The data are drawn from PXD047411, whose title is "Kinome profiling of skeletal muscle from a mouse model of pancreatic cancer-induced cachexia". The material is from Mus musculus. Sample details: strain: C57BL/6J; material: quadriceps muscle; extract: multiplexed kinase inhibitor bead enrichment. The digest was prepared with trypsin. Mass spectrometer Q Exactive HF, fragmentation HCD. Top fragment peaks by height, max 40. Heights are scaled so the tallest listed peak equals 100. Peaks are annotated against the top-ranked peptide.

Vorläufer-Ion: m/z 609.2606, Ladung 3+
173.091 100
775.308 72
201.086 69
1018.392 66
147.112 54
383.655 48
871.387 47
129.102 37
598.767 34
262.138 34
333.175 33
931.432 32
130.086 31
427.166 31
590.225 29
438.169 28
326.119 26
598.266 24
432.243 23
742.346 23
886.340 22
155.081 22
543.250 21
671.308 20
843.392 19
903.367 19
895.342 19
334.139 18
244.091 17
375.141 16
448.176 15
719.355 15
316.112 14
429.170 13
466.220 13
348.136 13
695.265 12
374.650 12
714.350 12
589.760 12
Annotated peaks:
147.112  y1
262.138  y2
333.175  y3
432.243  y4
719.355  y7
931.432  y9
466.220  y9 2+
438.169  b3
695.265  b5
348.136  b5 2+
383.655  b6 2+
895.342  b7
448.176  b7 2+
129.102  y1-H2O
130.086  y1-NH3
374.650  b6-H2O 2+
375.141  b6-NH3 2+
Possible identities:
1. QREEQAEPDGTEVADK + an aluminium ion in place of three protons (+23.958 Da) (site open) (confidence 0.90)
Neutral mass: 1824.760 Da